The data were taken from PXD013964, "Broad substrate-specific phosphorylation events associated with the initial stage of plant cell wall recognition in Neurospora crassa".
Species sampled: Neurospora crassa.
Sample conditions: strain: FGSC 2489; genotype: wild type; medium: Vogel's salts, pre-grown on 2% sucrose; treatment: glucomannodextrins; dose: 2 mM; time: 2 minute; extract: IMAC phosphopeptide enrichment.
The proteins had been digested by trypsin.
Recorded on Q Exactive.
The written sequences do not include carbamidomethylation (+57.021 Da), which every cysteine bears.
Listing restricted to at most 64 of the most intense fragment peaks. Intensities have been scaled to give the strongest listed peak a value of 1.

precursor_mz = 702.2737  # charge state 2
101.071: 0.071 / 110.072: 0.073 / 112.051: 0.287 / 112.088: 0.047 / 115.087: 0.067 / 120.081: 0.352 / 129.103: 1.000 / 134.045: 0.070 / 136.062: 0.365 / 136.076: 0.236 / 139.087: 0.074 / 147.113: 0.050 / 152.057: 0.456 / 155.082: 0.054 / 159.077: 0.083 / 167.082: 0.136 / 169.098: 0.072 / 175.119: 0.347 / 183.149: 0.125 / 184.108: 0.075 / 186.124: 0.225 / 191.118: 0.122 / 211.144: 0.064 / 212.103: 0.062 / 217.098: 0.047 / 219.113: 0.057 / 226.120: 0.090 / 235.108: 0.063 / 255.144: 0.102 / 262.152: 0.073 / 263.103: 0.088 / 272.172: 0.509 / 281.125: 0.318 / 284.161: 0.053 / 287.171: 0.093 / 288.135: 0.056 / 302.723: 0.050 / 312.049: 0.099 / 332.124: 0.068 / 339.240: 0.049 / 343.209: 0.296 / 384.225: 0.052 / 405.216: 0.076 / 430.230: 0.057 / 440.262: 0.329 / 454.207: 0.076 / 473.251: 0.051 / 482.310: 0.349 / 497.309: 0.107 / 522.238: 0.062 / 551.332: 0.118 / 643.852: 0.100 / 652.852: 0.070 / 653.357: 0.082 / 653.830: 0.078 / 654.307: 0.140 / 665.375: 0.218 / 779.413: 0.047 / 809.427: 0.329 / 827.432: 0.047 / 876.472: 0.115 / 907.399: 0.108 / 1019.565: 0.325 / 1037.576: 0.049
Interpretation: FDS[+79.9663]PNNS[+79.9663]PLPR (99%)
Modifications: phosphorylation on S3 and phosphorylation on S7 | Formula: C54H84N16O24P2 | Monoisotopic mass: 1402.5320 Da | Matched intensity: 26% | Cleavages seen: 4 of 10 | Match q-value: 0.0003 | Protein: Cell division control protein 4 (NCU05939, Q7S2D9) | Location: 178-188 | Precursor neutral mass: 1402.533 Da | Order not fixed by the main ion series: F1-D2, S3-S7, P8-L9
Ion assignments:
* 112.088 = immonium R-NH3
* 120.081 = immonium F
* 175.119 = y_1
* 235.108 = a_2
* 255.144 = y_2-NH3
* 263.103 = b_2
* 272.172 = y_2
* 332.124 = b_3-H3PO4
* 482.310 = y_4
* 522.238 = y_9-H3PO4++
* 551.332 = y_5-H3PO4
* 665.375 = y_6-H3PO4
* 779.413 = y_7-H3PO4
* 876.472 = y_8-H3PO4